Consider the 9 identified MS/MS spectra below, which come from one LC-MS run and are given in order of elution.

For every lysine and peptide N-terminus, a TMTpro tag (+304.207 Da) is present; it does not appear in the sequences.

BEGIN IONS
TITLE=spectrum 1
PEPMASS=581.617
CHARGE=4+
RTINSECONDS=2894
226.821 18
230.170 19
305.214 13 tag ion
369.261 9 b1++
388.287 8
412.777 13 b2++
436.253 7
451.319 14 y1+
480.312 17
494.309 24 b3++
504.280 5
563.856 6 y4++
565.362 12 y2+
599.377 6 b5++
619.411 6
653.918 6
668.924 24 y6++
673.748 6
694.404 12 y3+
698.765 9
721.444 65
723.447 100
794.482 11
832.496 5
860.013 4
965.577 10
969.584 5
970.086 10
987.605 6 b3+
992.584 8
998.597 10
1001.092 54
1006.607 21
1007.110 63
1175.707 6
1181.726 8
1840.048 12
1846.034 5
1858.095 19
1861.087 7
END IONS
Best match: KSYPIKENK [99%]

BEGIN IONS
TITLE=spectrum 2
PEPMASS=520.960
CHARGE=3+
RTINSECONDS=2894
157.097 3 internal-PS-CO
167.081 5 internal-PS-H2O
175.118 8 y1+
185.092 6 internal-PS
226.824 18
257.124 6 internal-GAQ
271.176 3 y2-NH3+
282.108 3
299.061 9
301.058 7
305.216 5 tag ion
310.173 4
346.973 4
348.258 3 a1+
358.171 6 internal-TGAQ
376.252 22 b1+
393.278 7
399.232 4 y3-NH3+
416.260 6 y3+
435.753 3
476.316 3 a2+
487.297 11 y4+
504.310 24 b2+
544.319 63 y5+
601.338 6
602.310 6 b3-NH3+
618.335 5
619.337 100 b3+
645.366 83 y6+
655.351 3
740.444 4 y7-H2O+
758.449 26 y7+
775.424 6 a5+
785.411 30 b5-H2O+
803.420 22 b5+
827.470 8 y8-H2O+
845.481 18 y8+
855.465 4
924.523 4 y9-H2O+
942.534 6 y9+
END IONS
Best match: AQDPSLTGAQIR [99%]

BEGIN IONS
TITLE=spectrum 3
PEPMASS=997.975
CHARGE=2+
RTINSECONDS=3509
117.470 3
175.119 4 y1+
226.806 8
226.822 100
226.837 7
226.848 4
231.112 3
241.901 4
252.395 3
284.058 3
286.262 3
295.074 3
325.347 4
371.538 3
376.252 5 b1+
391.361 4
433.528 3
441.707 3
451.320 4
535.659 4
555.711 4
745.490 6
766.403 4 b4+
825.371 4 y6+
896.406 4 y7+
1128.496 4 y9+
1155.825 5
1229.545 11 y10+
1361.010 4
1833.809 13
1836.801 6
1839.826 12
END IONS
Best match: AQFDTTMATQYEER [90%]

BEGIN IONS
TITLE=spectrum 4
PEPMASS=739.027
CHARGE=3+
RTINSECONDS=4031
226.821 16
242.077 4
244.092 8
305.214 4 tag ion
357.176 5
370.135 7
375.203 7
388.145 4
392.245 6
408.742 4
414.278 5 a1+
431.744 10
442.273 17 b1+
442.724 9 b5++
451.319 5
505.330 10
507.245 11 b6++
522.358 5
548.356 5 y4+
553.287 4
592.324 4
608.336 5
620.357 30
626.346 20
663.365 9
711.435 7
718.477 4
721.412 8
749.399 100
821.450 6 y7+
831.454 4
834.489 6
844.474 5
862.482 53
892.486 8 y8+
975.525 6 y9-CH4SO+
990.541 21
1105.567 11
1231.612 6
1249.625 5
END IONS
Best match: HPETDEYM[+15.9949]ASADLFLR [90%]

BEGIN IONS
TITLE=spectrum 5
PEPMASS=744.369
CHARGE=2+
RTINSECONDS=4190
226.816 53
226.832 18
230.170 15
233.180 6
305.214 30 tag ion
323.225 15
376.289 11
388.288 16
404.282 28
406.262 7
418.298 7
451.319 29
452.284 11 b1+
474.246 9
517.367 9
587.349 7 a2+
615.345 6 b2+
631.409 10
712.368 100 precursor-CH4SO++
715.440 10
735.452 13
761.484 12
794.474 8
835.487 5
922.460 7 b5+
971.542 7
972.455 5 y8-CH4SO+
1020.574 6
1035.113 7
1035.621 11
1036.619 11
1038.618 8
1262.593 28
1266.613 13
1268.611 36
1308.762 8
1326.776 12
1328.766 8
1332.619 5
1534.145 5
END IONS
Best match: FYYSGPM[+15.9949]FR [90%]

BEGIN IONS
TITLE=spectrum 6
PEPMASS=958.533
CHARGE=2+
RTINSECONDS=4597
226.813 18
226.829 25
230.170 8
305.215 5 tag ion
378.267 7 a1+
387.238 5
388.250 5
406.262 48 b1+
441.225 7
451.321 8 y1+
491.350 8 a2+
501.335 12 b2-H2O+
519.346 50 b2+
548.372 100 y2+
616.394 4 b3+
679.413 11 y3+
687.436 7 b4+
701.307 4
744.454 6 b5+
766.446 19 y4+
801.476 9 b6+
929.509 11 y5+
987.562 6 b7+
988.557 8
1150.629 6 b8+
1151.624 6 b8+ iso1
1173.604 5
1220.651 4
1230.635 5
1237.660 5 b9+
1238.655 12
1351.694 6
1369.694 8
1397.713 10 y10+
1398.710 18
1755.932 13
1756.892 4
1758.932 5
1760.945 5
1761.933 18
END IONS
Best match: TLPAGGWYSMPK [99%]

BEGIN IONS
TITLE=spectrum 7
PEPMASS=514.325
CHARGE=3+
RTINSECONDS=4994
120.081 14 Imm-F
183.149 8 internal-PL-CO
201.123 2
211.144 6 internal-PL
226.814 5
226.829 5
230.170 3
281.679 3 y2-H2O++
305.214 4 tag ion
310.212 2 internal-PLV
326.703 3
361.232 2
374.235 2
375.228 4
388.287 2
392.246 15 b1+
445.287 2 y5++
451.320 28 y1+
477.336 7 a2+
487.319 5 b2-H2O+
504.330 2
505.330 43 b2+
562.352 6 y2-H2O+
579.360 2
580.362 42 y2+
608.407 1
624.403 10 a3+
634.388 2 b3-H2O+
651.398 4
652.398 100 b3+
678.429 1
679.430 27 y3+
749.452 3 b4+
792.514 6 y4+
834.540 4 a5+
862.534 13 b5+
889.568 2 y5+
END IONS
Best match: SIFPLVEK [99%]

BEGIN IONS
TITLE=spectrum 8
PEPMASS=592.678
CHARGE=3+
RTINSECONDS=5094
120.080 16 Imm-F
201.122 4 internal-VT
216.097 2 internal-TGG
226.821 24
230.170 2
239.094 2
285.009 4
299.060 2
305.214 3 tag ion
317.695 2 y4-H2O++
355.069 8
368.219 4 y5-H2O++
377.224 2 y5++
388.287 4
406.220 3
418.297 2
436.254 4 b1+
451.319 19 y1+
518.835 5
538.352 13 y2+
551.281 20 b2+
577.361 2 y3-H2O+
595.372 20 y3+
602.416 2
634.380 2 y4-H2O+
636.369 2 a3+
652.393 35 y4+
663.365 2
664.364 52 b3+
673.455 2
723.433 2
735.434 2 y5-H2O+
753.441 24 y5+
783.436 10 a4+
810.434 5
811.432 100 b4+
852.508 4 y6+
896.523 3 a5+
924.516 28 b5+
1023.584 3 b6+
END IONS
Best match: MDLFIVTGGSK [99%]

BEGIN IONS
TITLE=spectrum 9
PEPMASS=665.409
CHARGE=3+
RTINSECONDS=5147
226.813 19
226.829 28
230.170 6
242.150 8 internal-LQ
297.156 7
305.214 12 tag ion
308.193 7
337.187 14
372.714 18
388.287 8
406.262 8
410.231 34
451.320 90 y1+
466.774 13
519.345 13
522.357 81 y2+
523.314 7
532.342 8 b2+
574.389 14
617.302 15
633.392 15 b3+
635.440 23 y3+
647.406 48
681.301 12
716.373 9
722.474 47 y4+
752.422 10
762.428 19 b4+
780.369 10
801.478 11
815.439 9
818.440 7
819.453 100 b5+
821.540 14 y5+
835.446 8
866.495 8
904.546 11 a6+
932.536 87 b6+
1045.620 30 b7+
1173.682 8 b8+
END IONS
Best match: NLTEGLLQVSLAK [99%]

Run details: Species of origin: Bdellovibrio bacteriovorus HD100. Recorded for this sample: strain: HD100 and K-12 MG1655; material: cell pellet; genotype: wild type; medium: Ca/HEPES buffer. Enzymatic digestion was performed using trypsin. Data acquired on Orbitrap Fusion Lumos.